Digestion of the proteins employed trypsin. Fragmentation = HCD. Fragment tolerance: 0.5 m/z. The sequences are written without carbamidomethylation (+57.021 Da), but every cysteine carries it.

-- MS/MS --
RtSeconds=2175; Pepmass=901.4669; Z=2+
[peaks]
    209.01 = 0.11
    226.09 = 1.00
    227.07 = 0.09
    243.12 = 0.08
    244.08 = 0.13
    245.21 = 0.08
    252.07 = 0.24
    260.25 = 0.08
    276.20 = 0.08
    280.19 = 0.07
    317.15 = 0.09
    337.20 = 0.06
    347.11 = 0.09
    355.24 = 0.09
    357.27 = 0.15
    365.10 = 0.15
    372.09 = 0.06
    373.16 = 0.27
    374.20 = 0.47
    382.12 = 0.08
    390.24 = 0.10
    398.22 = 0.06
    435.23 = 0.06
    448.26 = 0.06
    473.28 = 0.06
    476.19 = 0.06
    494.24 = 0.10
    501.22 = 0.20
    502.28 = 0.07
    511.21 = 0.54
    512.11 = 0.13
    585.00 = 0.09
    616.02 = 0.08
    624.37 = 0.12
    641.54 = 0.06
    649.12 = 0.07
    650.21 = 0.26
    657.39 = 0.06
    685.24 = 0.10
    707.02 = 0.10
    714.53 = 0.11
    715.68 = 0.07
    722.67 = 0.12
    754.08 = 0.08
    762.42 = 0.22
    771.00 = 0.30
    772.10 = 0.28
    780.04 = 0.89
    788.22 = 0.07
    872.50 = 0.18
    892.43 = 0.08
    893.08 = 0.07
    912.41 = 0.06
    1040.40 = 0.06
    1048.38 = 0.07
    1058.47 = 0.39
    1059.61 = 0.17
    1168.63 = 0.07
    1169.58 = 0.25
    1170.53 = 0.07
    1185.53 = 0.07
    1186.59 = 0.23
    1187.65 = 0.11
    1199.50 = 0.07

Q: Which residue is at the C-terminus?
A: The residue is lysine (K).

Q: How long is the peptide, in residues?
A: The peptide has 15 residues.

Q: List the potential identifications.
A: DKPQFQGETFIHNLK
P(correct): 99%

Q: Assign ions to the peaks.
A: 260.25 y2 +LK | 374.20 y3 +N | 511.21 y4 +H | 624.37 y5 +I | 872.50 y7 +TF | 501.22 y8 2+ +E | 1058.47 y9 +G | 1186.59 y10 +Q | 780.04 y13 2+ +PQF | 244.08 b2 +DK | 243.12 y2-NH3 | 357.27 y3-NH3 | 494.24 y4-NH3 | 1168.63 y10-H2O | 1169.58 y10-NH3 | 771.00 y13-H2O 2+ | 226.09 b2-H2O | 912.41 b8-H2O | 892.43 prec-H2O 2+ | 512.11 y4 13C | 1059.61 y9 13C | 1170.53 y10-NH3 13C | 1187.65 y10 13C

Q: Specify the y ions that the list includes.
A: y2, y3, y4, y5, y7, y8, y9, y10 and y13.